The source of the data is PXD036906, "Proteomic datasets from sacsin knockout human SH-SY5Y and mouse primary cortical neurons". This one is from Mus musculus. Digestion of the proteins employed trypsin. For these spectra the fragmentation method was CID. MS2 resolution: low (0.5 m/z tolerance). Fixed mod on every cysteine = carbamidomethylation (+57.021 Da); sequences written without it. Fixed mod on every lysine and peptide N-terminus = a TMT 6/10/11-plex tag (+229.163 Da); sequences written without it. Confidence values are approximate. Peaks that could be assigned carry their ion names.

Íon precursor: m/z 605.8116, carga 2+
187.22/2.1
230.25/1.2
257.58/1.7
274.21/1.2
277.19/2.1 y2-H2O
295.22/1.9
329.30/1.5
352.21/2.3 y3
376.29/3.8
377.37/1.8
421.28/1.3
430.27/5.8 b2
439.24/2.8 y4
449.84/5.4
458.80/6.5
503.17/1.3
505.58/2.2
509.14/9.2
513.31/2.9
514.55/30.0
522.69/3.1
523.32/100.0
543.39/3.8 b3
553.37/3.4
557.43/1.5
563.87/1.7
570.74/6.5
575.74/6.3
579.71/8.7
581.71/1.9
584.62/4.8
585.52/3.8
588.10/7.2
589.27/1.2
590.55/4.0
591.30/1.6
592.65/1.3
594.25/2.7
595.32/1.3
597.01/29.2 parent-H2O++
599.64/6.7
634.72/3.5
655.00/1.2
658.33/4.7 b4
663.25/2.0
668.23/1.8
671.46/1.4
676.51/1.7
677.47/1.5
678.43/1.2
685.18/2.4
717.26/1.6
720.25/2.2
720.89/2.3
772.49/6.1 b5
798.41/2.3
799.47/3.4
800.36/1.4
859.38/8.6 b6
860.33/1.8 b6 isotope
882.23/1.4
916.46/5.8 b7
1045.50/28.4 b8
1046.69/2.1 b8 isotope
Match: VTLDNSGEF, secure, 99%
Modified residues: only the fixed ones
Calculated monoisotopic mass: 1209.6080 Da
Error: +0.5 ppm
Intensity explained: 28%
Bonds covered: 7 of 8
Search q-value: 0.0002
Source protein: Endonuclease domain-containing 1 protein (Endod1, Q8C522)
Residues: 493-501
Organism: Mus musculus
Neutral mass: 1209.609 Da
Stretches of unproven order: V1-T2